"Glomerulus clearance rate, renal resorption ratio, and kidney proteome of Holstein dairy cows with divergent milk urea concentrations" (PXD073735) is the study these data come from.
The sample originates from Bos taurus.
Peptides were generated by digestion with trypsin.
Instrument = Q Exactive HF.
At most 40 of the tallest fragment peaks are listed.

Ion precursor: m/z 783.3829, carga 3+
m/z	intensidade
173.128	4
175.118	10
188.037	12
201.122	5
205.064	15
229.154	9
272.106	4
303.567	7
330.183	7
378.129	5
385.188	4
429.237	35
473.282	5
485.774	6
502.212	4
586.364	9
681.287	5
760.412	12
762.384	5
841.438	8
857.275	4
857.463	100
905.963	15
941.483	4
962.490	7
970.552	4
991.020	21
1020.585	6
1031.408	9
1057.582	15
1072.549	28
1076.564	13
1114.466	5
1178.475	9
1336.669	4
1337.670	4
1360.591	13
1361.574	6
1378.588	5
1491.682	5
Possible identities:
1) GM[+15.9949]YGIENEVFLSLPC[+71.0371]ILNAR with a sodium ion in place of a proton (+21.982 Da) (unlocalised): 0.90
Neutral mass: 2347.127 Da
Interpreted peaks: {"173.13": "int LS-CO", "175.12": "y_1", "201.12": "int LS", "205.06": "b_2", "272.11": "int PC[+71.0371]", "385.19": "int LPC[+71.0371]", "429.24": "y_7^2+", "473.28": "y_4", "485.77": "y_8^2+", "586.36": "y_5", "760.41": "y_6", "841.44": "y_14^2+", "857.46": "y_7", "905.96": "y_15^2+", "962.49": "y_16^2+", "970.55": "y_8", "991.02": "y_17^2+", "1031.41": "b_9", "1057.58": "y_9", "1072.55": "y_18^2+", "1178.48": "b_10", "1360.59": "b_12-H2O", "1361.57": "b_12-NH3", "1378.59": "b_12", "1491.68": "b_13"}